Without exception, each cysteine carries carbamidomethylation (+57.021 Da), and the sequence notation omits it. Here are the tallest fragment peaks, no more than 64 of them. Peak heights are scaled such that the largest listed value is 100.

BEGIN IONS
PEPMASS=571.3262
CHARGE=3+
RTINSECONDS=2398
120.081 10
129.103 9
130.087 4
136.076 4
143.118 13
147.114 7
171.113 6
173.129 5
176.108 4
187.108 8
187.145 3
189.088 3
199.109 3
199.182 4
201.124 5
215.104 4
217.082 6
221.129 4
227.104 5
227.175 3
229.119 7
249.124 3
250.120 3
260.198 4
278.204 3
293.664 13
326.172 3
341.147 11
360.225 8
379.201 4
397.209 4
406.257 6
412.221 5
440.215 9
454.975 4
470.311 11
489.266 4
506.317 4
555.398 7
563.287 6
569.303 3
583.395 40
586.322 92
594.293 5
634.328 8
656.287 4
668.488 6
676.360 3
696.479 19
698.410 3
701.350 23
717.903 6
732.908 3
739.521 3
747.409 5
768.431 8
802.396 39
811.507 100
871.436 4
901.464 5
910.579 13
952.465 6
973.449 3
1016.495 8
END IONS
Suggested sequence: LRTVLLDVTDPENVK
ID confidence: 0.99
Formula: C75H130N20O25
Source protein: Dehydrogenase/reductase SDR family member 9 (DHRS9, Q9BPW9)
Residues: 77-91
Measured neutral mass: 1710.957 Da
Order not fixed by the main ion series: L1-V4, N13-V14
What each peak is: 129.103 is y1-H2O; 130.087 is y1-NH3; 147.114 is y1; 173.129 is int TV-CO; 187.108 is int DV-CO; 189.088 is int TD-CO; 199.109 is int PE-CO; 199.182 is int LL-CO; 201.124 is int TV; 215.104 is int DV; 217.082 is int TD; 227.104 is int PE; 227.175 is int LL; 229.119 is int LD; 293.664 is y5++; 341.147 is int PEN; 360.225 is y3; 406.257 is b7++; 440.215 is int PENV; 470.311 is b4; 489.266 is y4; 506.317 is b9++; 555.398 is a5; 583.395 is b5; 586.322 is y5; 668.488 is a6; 696.479 is b6; 701.350 is y6; 802.396 is y7; 811.507 is b7; 901.464 is y8; 910.579 is b8; 1016.495 is y9

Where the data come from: Material from Homo sapiens was analysed. The enzyme used for digestion was trypsin. Fragmented by HCD.